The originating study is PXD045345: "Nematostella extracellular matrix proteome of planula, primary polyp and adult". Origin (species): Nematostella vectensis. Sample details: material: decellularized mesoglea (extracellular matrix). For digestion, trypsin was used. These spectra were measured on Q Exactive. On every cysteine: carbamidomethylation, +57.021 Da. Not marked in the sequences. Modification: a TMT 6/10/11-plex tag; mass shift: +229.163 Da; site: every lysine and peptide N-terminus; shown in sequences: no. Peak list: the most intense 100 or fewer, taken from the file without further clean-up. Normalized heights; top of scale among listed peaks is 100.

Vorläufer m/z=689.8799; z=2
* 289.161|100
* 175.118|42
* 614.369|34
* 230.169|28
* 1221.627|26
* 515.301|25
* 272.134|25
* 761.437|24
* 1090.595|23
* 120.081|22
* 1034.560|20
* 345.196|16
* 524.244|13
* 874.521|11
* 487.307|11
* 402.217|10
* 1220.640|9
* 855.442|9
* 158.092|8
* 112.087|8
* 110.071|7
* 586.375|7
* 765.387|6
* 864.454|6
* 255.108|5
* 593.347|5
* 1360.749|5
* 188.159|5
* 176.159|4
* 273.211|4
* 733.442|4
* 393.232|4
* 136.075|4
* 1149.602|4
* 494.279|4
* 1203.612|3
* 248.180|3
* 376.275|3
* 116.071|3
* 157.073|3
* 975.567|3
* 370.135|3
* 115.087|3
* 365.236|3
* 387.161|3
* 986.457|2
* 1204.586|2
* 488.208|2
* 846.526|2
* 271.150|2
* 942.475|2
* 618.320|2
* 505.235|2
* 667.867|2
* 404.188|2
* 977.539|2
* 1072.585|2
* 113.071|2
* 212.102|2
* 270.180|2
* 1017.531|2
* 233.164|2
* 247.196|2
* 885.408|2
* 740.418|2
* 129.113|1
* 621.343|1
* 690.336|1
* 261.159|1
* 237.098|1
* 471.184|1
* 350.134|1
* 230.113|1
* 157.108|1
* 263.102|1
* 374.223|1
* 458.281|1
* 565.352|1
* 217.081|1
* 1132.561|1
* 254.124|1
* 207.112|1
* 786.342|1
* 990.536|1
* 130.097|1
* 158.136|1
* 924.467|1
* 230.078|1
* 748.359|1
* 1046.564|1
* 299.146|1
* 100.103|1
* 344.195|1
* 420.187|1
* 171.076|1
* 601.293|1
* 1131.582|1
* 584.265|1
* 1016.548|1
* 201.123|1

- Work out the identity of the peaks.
  175.118 = y1 +R | 289.161 = y2 +N | 404.188 = y3 +D | 505.235 = y4 +T | 618.320 = y5 +L | 765.387 = y6 +F | 864.454 = y7 +V | 977.539 = y8 +L | 1034.560 = y9 +G | 345.196 = b1 +D | 402.217 = b2 +G | 515.301 = b3 +L | 614.369 = b4 +V | 761.437 = b5 +F | 874.521 = b6 +L | 975.567 = b7 +T | 1090.595 = b8 +D | 157.108 = y1-H2O | 158.092 = y1-NH3 | 271.150 = y2-H2O | 272.134 = y2-NH3 | 387.161 = y3-NH3 | 488.208 = y4-NH3 | 601.293 = y5-NH3 | 748.359 = y6-NH3 | 1016.548 = y9-H2O | 1017.531 = y9-NH3 | 1072.585 = b8-H2O | 374.223 = a2 | 487.307 = a3 | 586.375 = a4 | 733.442 = a5 | 846.526 = a6 | 217.081 = internal TD | 230.078 = internal DN | 233.164 = internal FL-CO | 261.159 = internal FL | 270.180 = internal GLV | 112.087 = immonium R-NH3 | 120.081 = immonium F | 129.113 = immonium R | 230.169 = intact tag

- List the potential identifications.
  DGLVFLTDNR, probability 99%

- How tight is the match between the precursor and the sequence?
  The error is -0.2 ppm, given a calculated m/z of 689.8800.

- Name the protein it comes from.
  Ig-like domain-containing protein (NEMVEDRAFT_v1g61775, A7RGL4), residues 272 to 281.

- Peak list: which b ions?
  b1, b2, b3, b4, b5, b6, b7 and b8.

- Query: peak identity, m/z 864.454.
  The m/z 864.454 peak is y7, meaning the last 7 residues (VFLTDNR), charge 1+.